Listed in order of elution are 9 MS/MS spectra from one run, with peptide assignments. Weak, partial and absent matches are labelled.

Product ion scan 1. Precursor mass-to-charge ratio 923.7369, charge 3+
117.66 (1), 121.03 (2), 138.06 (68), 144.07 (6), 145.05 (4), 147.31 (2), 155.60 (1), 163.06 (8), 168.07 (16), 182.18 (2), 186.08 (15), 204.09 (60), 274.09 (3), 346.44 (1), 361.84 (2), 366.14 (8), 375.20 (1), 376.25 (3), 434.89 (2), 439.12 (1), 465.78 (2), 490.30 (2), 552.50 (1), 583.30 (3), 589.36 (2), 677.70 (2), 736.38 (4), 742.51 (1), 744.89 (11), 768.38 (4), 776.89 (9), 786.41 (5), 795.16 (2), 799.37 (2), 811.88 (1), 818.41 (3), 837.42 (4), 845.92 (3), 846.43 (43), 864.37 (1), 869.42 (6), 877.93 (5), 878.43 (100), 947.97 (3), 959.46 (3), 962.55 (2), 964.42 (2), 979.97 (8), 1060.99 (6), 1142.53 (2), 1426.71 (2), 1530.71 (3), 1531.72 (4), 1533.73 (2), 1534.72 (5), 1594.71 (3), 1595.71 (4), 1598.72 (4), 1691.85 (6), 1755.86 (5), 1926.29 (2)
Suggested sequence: [TMTpro]-AN[Glycan:HexNAc2Hex5]VTSENNM[Oxidation]PR [0.90]
PTMs: a TMTpro tag on the N-terminus, an N-glycan of composition HexNAc2Hex5 on N2 and oxidation on M9 | Share of listed intensity explained: 65% | Source protein: Integrin alpha-M (ITGAM, P11215) | Neutral mass: 2768.189 Da
Peaks accounted for: 138.06 ox HexNAc fragment; 144.07 ox HexNAc fragment; 168.07 ox HexNAc-2H2O; 186.08 ox HexNAc-H2O; 204.09 ox HexNAc; 366.14 ox HexHexNAc; 376.25 b1; 490.30 b2; 583.30 y5-64; 589.36 b3; 776.89 Y0(2+); 799.37 y7-64; 878.43 Y1(2+); 964.42 y8; 979.97 Y2(2+); 1060.99 Y3(2+); 1755.86 Y1

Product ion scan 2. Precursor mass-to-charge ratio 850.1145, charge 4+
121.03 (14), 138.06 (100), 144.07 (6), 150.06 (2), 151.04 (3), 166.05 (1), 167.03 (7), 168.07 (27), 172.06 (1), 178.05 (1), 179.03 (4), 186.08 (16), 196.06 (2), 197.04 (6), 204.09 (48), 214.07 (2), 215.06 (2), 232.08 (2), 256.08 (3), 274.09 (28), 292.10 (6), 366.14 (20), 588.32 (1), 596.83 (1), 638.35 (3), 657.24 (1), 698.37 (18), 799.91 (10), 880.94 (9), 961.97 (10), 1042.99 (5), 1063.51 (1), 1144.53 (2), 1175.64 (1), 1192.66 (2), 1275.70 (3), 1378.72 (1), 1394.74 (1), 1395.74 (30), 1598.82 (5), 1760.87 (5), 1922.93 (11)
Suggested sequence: unassigned
Neutral mass: 3396.429 Da

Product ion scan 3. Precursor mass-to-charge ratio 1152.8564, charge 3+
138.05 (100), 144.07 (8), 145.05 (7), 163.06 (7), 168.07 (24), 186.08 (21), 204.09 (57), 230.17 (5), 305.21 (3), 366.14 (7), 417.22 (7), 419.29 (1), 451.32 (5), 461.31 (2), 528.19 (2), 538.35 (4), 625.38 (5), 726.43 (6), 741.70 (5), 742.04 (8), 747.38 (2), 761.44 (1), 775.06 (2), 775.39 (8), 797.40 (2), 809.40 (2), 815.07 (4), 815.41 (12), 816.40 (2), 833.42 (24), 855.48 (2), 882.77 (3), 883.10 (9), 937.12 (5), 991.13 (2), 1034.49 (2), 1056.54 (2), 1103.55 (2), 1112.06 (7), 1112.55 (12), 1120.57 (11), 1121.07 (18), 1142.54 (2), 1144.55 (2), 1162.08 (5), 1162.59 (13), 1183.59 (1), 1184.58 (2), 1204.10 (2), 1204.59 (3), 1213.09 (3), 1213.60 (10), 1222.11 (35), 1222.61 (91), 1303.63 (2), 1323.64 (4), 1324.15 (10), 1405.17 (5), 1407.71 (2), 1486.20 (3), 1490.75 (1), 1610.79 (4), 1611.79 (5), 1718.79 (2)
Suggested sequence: [TMTpro]-RC[Carbamidomethyl]PDGFFSN[Glycan:HexNAc2Hex5]ETSSK[TMTpro] [0.90]
PTMs: a TMTpro tag on the N-terminus, carbamidomethylation on C2, an N-glycan of composition HexNAc2Hex5 on N9 and a TMTpro tag on K14 | Share of listed intensity explained: 74% | Source protein: Tumor necrosis factor receptor superfamily member 11B (TNFRSF11B, O00300) | Neutral mass: 3455.547 Da
Peaks accounted for: 138.05 ox HexNAc fragment; 144.07 ox HexNAc fragment; 168.07 ox HexNAc-2H2O; 186.08 ox HexNAc-H2O; 204.09 ox HexNAc; 305.21 tag ion; 366.14 ox HexHexNAc; 417.22 b4(2+); 451.32 y1; 461.31 b1; 528.19 ox Hex2HexNAc; 538.35 y2; 625.38 y3; 726.43 y4; 747.38 Y0(3+); 815.07 Y1(3+); 816.40 b4-17; 833.42 b4; 855.48 y5; 882.77 Y2(3+); 1120.57 Y0(2+); 1121.07 Y0(2+)+i; 1184.58 b7; 1222.11 Y1(2+); 1222.61 Y1(2+)+i; 1323.64 Y2(2+); 1324.15 Y2(2+)+i; 1407.71 y10

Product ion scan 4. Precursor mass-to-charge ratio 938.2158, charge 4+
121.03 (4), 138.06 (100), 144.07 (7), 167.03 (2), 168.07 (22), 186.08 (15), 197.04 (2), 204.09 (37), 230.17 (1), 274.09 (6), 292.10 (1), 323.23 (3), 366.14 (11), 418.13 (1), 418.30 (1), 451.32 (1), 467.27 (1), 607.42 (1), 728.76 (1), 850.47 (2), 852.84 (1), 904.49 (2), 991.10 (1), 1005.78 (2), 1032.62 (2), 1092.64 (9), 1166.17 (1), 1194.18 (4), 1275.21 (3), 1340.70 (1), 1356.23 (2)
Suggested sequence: [TMTpro]-IETILLNGTDRK[TMTpro] carrying about 1769 Da of N-glycan of unsettled composition [0.90]
Neutral mass: 3748.834 Da
Peaks accounted for: 138.06 ox HexNAc fragment; 144.07 ox HexNAc fragment; 168.07 ox HexNAc-2H2O; 186.08 ox HexNAc-H2O; 204.09 ox HexNAc; 366.14 ox HexHexNAc; 418.30 b1; 451.32 y1; 607.42 y2; 728.76 Y1(3+); 850.47 Y3(3+); 904.49 Y4(3+); 991.10 Y0(2+); 1092.64 Y1(2+); 1194.18 Y2(2+); 1275.21 Y3(2+); 1356.23 Y4(2+)

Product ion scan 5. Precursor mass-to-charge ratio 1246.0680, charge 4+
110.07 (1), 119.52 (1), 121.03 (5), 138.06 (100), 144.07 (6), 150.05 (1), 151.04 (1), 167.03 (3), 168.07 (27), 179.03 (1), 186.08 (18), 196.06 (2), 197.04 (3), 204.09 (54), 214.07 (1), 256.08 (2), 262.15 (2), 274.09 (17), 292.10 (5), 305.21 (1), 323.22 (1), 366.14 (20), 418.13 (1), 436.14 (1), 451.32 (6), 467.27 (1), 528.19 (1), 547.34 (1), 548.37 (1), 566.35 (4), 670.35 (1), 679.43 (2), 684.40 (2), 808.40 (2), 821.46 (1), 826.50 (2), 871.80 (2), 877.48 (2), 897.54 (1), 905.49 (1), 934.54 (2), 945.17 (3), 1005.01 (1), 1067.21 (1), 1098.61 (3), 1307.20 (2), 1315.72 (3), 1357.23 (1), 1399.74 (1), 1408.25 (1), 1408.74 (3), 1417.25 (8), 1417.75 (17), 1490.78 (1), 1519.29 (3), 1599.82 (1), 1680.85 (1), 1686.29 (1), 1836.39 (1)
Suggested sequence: [TMTpro]-ELHHLQEQNVSNAFLDK[TMTpro] with an N-glycan of about 2351 Da, composition not settled [0.90]
Neutral mass: 4980.243 Da
Peaks accounted for: 110.07 Imm-H; 138.06 ox HexNAc fragment; 144.07 ox HexNAc fragment; 168.07 ox HexNAc-2H2O; 186.08 ox HexNAc-H2O; 204.09 ox HexNAc; 305.21 tag ion; 366.14 ox HexHexNAc; 451.32 y1; 528.19 ox Hex2HexNAc; 547.34 b2; 566.35 y2; 679.43 y3; 684.40 b3; 821.46 b4; 826.50 y4; 877.48 Y0(3+); 897.54 y5; 905.49 y13(2+); 934.54 b5; 945.17 Y1(3+); 1098.61 y7; 1315.72 Y0(2+); 1417.25 Y1(2+); 1417.75 Y1(2+)+i; 1599.82 Y3(2+); 1680.85 Y4(2+)

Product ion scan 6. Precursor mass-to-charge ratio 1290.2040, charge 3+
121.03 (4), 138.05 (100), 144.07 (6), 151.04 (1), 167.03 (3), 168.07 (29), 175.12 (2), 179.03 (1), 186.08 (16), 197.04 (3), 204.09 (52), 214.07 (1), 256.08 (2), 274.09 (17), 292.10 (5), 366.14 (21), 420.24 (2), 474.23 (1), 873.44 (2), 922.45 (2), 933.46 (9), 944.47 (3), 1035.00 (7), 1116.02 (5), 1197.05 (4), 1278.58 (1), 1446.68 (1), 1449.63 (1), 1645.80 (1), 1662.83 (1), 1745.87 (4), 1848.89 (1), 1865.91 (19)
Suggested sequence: [TMTpro]-DFYVDEN[Glycan:HexNAc4Hex5NeuAc2]TTVR with an M+1 precursor [0.90]
PTMs: a TMTpro tag on the N-terminus and an N-glycan of composition HexNAc4Hex5NeuAc2 on N7 | Share of listed intensity explained: 90% | Source protein: Kallistatin (SERPINA4, P29622) | Neutral mass: 3867.590 Da (M+1 peak)
Peaks accounted for: 138.05 ox HexNAc fragment; 144.07 ox HexNAc fragment; 168.07 ox HexNAc-2H2O; 175.12 y1; 186.08 ox HexNAc-H2O; 204.09 ox HexNAc; 274.09 ox NeuAc-H2O; 292.10 ox NeuAc; 366.14 ox HexHexNAc; 420.24 b1; 933.46 y8; 944.47 b5; 1035.00 Y2(2+); 1116.02 Y3(2+); 1197.05 Y4(2+); 1662.83 Y0; 1865.91 Y1

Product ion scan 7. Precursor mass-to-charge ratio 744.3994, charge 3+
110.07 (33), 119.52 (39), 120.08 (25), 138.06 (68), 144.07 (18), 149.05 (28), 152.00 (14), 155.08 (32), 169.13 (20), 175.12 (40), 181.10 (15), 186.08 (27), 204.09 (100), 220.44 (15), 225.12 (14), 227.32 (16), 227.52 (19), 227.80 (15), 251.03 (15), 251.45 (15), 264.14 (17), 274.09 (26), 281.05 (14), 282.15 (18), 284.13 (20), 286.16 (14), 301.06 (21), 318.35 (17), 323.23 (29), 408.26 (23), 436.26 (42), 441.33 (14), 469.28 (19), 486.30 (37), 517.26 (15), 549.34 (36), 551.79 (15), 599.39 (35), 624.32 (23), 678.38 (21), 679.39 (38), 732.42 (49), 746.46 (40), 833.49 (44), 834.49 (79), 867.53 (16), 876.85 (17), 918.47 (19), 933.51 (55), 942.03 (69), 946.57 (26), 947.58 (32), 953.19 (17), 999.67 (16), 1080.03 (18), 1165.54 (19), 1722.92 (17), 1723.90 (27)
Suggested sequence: unidentified
Neutral mass: 2230.176 Da

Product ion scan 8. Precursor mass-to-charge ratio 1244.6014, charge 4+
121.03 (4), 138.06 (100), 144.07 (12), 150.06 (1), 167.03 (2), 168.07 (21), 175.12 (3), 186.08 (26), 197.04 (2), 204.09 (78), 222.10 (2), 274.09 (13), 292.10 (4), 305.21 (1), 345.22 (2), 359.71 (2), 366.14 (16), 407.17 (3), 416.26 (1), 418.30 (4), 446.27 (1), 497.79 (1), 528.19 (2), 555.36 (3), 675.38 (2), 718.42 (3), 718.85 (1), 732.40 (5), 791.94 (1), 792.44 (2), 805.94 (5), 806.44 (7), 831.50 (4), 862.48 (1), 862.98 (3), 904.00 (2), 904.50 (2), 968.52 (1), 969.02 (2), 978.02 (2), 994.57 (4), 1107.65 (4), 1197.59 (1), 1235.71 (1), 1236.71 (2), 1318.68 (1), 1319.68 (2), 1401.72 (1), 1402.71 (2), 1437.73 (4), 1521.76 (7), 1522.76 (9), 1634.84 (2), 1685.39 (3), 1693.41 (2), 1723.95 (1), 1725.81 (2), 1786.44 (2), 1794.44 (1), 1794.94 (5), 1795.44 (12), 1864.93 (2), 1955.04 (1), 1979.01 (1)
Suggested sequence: not identified
Neutral mass: 4974.376 Da

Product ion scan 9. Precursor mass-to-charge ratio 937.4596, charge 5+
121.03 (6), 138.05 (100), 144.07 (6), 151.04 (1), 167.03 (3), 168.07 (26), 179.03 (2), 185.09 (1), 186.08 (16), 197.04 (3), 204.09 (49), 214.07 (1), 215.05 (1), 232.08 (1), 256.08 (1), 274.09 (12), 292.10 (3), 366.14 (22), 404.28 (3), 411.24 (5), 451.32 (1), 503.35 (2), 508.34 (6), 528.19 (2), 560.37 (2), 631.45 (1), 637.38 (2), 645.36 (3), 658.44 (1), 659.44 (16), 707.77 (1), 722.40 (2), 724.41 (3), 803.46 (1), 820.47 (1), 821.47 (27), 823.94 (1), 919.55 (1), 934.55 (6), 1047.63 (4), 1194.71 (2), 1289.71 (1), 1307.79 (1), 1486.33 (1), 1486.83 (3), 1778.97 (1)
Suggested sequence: unassigned
Neutral mass: 4682.262 Da

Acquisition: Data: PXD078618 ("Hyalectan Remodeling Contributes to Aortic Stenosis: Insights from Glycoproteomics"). The sample analysed here came from Homo sapiens. Conditions of this sample: material: aortic valve leaflet; extract: guanidine HCl extract, glycopeptide enriched (HILIC-Z); multiplexed groups: control valve, noncalcified and calcified regions of diseased valve, pooled reference. Cleaved with trypsin. Which instrument and fragmentation? Orbitrap Ascend and HCD.